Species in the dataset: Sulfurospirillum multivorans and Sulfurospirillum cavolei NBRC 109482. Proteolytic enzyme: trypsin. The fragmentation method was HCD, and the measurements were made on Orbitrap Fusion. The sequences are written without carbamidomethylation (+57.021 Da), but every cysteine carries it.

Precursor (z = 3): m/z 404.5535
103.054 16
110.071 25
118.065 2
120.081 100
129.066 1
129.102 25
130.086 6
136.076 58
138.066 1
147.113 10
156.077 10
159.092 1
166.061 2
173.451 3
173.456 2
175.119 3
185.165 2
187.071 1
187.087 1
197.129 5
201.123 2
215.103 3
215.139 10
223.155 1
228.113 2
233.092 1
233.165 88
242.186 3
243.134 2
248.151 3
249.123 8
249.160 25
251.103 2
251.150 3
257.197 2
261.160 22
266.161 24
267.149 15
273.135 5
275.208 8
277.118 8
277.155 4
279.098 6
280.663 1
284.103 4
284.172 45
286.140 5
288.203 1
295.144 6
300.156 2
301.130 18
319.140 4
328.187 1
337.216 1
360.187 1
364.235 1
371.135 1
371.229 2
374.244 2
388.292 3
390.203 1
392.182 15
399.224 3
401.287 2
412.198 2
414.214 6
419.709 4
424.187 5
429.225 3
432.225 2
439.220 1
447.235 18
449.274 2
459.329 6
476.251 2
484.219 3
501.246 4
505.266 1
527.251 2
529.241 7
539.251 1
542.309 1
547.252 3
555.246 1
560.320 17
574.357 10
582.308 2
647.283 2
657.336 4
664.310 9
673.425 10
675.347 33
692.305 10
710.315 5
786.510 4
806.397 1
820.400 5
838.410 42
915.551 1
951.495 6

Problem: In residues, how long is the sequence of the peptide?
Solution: 9 residues long.

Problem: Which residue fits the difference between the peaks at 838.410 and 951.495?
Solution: It works out to 113.085, which fits leucine or isoleucine (L/I) (residue mass 113.084).

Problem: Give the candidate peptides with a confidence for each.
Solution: LFLYDLYHK
Probability correct: 99%

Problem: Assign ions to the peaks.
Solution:
mz,ion
147.113,y1 +K
284.172,y2 +H
447.235,y3 +Y
560.320,y4 +L
280.663,y4(2+)
675.347,y5 +D
838.410,y6 +Y
419.709,y6(2+)
951.495,y7 +L
476.251,y7(2+)
261.160,b2 +LF
374.244,b3 +L
129.102,y1-18
130.086,y1-17
266.161,y2-18
429.225,y3-18
542.309,y4-18
657.336,y5-18
820.400,y6-18
233.165,a2
249.160,int LY-28
251.103,int YD-28
273.135,int YH-28
277.155,int LY
279.098,int YD
301.130,int YH
392.182,int LYD
414.214,int LYH
505.266,int LYDL
529.241,int DLYH
539.251,int FLYD
555.246,int YDLY
110.071,H immonium
120.081,F immonium
136.076,Y immonium